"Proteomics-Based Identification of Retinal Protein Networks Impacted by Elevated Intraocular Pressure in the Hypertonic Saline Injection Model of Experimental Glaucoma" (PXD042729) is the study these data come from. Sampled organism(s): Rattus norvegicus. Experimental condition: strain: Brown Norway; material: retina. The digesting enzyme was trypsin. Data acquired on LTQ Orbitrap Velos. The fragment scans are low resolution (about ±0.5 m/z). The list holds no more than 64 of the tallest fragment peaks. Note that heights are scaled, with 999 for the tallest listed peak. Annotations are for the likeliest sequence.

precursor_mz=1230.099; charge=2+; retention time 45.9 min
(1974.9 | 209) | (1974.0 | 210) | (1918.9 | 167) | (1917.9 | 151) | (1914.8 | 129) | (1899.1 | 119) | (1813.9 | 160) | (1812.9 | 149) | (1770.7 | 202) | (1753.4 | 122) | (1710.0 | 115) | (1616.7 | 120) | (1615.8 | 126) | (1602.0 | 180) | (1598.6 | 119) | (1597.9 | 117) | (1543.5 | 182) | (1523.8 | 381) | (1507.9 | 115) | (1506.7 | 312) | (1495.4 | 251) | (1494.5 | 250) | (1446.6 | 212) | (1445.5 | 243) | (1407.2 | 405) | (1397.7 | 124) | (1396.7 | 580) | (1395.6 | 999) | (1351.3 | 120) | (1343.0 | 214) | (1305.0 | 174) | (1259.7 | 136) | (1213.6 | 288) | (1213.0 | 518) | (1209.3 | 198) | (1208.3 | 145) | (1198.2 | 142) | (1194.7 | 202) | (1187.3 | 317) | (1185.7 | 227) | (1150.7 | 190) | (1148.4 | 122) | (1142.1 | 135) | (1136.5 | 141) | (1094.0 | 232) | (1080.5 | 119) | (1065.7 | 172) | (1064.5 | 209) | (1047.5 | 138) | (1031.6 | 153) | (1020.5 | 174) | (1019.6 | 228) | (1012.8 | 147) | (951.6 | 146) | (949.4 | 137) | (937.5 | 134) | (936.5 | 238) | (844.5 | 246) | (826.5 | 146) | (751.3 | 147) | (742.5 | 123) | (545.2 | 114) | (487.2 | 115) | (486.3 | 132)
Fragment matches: 951.6 is y8, 1395.6 is y12, 1523.8 is y13, 1974.0 is y17, 486.3 is b4, 936.5 is b8, 1064.5 is b9, 1710.0 is b15, 1080.5 is y9-H2O, 1506.7 is y13-NH3, 1047.5 is b9-NH3, 937.5 is b8 isotope, 1065.7 is b9 isotope, 1396.7 is y12 isotope, 1507.9 is y13-NH3 isotope, 1974.9 is y17 isotope
Assignment: WGNKGFFVQPTVFSNVTDEMR
Est. probability: 0.90
Close rivals: none
Chemical formula: C112H163N29O32S
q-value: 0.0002